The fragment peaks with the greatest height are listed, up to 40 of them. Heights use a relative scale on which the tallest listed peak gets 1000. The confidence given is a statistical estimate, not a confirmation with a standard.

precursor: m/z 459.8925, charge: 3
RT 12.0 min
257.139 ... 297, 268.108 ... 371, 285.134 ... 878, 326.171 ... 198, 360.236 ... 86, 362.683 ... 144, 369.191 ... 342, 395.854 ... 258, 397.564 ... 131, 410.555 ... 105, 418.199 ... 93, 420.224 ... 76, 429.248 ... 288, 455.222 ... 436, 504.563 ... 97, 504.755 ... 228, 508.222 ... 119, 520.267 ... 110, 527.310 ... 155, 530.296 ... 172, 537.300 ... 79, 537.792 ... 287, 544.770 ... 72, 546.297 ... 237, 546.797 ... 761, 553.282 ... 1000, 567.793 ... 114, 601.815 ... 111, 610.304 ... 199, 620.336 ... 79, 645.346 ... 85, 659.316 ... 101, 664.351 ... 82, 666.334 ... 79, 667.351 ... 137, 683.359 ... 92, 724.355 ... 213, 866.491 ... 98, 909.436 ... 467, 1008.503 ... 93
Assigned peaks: 360.236 is y3 +GKR; 520.267 is y4 +C[Carbamidomethyl]; 724.355 is y6 +GF; 362.683 is y6(2+); 909.436 is y8 +GQ; 455.222 is y8(2+); 1008.503 is y9 +V; 504.755 is y9(2+); 553.282 is y10(2+) +P; 369.191 is y10(3+); 610.304 is y11(2+) +N; 418.199 is y7-17(2+); 544.770 is y10-17(2+)
What it could be:
* ASNPVGQGFC[Carbamidomethyl]GKR (99%)
Calculated monoisotopic mass: 1376.6619 Da
Bond coverage: 7 of 12
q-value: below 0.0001
Protein: DUF2169 domain-containing protein (MXAN_2096, Q1DAJ9)
Organism: Myxococcus xanthus
Neutral mass: 1376.656 Da

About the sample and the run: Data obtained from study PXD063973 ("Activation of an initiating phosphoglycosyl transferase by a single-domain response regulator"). Source organism: Myxococcus xanthus DK 1622. Sample details: strain: DK1622 background; material: cells. Protein cleavage by trypsin. Fragment spectra were generated by HCD and measured on Orbitrap Exploris 480.